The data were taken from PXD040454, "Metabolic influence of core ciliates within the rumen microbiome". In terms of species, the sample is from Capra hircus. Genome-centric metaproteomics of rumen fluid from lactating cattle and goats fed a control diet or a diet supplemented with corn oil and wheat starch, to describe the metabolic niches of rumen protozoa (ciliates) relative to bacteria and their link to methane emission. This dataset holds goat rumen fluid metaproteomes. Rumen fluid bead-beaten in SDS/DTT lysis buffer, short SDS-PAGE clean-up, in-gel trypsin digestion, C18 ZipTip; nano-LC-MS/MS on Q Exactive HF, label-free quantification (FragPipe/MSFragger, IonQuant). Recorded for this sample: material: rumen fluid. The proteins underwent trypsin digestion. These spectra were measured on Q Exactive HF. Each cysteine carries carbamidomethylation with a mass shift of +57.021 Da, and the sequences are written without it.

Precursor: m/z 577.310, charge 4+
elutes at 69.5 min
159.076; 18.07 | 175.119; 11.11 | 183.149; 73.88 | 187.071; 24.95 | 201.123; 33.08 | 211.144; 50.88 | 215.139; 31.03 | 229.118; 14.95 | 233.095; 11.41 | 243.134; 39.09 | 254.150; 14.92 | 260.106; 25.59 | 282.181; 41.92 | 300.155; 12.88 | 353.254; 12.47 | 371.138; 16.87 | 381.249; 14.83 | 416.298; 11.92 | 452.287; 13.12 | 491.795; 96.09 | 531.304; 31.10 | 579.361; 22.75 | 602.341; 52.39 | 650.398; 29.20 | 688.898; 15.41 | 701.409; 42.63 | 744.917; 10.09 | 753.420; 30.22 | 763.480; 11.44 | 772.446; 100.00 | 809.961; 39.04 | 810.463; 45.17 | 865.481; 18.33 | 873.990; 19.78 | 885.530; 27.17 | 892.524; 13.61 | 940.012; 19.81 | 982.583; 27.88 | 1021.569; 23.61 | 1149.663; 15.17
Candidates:
* ADLEMQIENLKEELAYLRK (confident, 99%)
Modifications: none; Calculated mass: 2305.1988 Da; Intensity explained: 30%
Annotated peaks: 416.298 -> y3+; 579.361 -> y4+; 650.398 -> y5+; 763.480 -> y6+; 892.524 -> y7+; 1021.569 -> y8+; 1149.663 -> y9+; 688.898 -> y11++; 753.420 -> y12++; 809.961 -> y13++; 873.990 -> y14++; 187.071 -> b2+; 300.155 -> b3+; 865.481 -> y14-NH3++; 159.076 -> a2+; 810.463 -> y13++ isotope